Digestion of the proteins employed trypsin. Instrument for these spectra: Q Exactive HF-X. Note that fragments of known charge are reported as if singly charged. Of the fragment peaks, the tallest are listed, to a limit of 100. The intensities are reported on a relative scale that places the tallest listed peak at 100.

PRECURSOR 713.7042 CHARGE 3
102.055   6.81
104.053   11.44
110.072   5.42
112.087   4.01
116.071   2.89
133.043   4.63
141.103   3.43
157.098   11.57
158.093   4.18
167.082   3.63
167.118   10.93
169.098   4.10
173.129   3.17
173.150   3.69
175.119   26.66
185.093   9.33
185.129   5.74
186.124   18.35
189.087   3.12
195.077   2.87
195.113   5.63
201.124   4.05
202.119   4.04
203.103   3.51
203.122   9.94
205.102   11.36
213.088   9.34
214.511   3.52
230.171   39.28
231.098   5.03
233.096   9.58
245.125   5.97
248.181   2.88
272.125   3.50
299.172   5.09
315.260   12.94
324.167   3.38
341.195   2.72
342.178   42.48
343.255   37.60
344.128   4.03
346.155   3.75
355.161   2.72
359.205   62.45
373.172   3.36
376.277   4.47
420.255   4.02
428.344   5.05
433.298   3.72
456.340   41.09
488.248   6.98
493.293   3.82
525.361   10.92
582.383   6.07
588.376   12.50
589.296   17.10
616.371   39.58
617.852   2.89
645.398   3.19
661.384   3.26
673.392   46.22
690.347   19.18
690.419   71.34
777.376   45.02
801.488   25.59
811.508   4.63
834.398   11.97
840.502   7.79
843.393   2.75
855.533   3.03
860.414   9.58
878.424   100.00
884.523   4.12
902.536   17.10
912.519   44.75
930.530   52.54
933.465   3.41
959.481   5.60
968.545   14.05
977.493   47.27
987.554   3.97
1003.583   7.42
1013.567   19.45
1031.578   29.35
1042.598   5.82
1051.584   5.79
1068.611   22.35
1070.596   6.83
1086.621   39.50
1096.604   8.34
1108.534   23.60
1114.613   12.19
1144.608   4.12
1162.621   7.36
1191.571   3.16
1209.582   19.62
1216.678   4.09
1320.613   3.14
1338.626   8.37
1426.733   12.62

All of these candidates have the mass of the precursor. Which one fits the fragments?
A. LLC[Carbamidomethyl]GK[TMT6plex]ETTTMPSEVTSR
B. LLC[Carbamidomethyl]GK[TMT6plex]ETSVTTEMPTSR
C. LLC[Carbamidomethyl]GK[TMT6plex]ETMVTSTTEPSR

The answer is C.

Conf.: 99%
Peaks accounted for: 102.055 (imm. E) | 104.053 (imm. M) | 112.087 (imm. R-NH3) | 133.043 (imm. C(cam)) | 157.098 (internal-PS-CO) | 158.093 (y1-NH3) | 167.082 (internal-PS-H2O) | 173.129 (internal-VT-CO) | 175.119 (y1) | 185.093 (internal-PS) | 189.087 (internal-TS) | 201.124 (internal-VT) | 203.103 (internal-TT) | 205.102 (internal-TM-CO) | 213.088 (internal-ET-H2O) | 230.171 (intact tag) | 231.098 (internal-ET) | 233.096 (internal-TM) | 245.125 (y2-NH3) | 341.195 (y3-H2O) | 342.178 (y3-NH3) | 359.205 (y3) | 488.248 (y4) | 589.296 (y5) | 690.347 (y6) | 777.376 (y7) | 801.488 (b5) | 860.414 (y8-H2O) | 878.424 (y8) | 902.536 (a6) | 912.519 (b6-H2O) | 930.530 (b6) | 959.481 (y9-H2O) | 977.493 (y9) | 1003.583 (a7) | 1013.567 (b7-H2O) | 1031.578 (b7) | 1108.534 (y10) | 1144.608 (b8-H2O) | 1162.621 (b8) | 1191.571 (y11-H2O) | 1209.582 (y11) | 1320.613 (y12-H2O) | 1338.626 (y12)